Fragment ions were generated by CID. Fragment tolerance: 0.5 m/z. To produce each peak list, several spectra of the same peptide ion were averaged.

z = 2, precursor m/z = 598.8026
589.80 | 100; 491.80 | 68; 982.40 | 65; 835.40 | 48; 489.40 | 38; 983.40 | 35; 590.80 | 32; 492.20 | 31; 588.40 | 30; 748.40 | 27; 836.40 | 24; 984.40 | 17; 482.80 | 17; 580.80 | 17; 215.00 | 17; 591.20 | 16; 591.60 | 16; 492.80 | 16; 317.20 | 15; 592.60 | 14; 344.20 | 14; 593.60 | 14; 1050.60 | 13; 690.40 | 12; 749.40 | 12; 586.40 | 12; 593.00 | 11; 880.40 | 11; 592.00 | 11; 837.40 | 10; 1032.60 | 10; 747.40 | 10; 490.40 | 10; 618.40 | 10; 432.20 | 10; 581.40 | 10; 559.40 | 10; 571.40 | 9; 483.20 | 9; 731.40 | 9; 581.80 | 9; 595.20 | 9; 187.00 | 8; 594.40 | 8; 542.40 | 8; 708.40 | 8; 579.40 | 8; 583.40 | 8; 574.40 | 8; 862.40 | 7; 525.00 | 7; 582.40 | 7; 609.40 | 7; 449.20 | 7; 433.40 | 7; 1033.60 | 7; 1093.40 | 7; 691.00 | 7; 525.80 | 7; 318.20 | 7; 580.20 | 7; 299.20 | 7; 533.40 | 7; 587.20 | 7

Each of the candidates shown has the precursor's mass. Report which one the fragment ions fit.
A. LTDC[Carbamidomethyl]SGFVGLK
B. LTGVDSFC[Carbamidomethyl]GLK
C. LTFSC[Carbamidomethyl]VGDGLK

Result: C, LTFSC[Carbamidomethyl]VGDGLK. Count the b and y ions that match: 8 for A, 7 for B and 15 for C.

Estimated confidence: very high, 99%
Matched peaks:
m/z 317.20: y3
m/z 432.20: y4
m/z 489.40: y5
m/z 588.40: y6
m/z 748.40: y7
m/z 835.40: y8
m/z 982.40: y9
m/z 491.80: y9(2+)
m/z 542.40: y10(2+)
m/z 215.00: b2
m/z 449.20: b4
m/z 609.40: b5
m/z 708.40: b6
m/z 880.40: b8
m/z 1050.60: b10
m/z 299.20: y3-18
m/z 571.40: y6-17
m/z 731.40: y7-17
m/z 533.40: y10-18(2+)
m/z 344.20: b3-18
m/z 591.20: b5-18
m/z 690.40: b6-18
m/z 747.40: b7-18
m/z 862.40: b8-18
m/z 1032.60: b10-18
m/z 187.00: a2
m/z 589.80: precursor-18(2+)
m/z 490.40: y5 M+1
m/z 749.40: y7 M+1
m/z 836.40: y8 M+1
m/z 983.40: y9 M+1
m/z 1033.60: b10-18 M+1